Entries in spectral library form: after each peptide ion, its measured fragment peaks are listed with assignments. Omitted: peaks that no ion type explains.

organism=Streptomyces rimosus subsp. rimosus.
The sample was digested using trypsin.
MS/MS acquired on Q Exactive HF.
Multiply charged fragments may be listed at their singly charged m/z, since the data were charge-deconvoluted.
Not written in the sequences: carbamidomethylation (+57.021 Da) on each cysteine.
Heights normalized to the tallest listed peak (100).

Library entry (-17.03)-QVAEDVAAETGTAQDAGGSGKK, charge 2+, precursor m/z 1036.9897
(201.0867,14) (internal AE) | (245.0773,9) (internal ED) | (282.1449,23) (b3) | (286.1406,8) (internal DVA) | (298.1046,9) (internal AED-H2O) |
(316.1147,48) (internal AED) | (383.1930,3) (a4) | (411.1884,18) (b4) | (415.1847,4) (internal VAED) | (476.2860,3) (y5) |
(508.2043,5) (b5-H2O) | (526.2159,100) (b5) | (533.3065,10) (y6) | (597.2917,12) (a6) | (604.3403,24) (y7) |
(607.2749,4) (b6-H2O) | (625.2842,62) (b6) | (696.3230,40) (b7) | (719.3708,13) (y8) | (724.8575,10) (y16++) |
(767.3613,5) (b8) | (774.3859,5) (y17++) | (830.4010,4) (y9-NH3) | (831.9122,4) (y18++) | (847.4392,7) (y9) |
(918.4666,19) (y10) | (1019.5151,21) (y11) | (1028.4833,7) (precursor-NH3++) | (1076.5306,28) (y12) | (1177.5847,61) (y13) |
(1288.6261,8) (y14-H2O) | (1306.6267,44) (y14) | (1377.6613,81) (y15) | (1448.7048,73) (y16) | (1547.7607,4) (y17) |
(1662.8055,5) (y18)
ID confidence: very strong

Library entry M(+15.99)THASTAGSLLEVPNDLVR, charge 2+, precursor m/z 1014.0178
(175.1194,44) (y1) | (216.0986,18) (internal AGS) | (329.1825,16) (internal AGSL) | (386.1502,32) (b3) | (387.2722,32) (y3) |
(457.1875,29) (b4) | (544.2168,11) (b5) | (698.2960,12) (b7-H2O) | (713.3961,91) (y6) | (812.4661,38) (y7) |
(941.5090,33) (y8) | (1054.5942,35) (y9) | (1167.6794,17) (y10) | (1215.5701,14) (b12) | (1250.6365,13) (b13-CH4SO) |
(1254.7122,19) (y11) | (1311.7329,75) (y12) | (1314.6389,19) (b13) | (1382.7676,47) (y13) | (1570.8491,100) (y15) |
(1641.8857,65) (y16) | (1778.9451,39) (y17)
ID confidence: very strong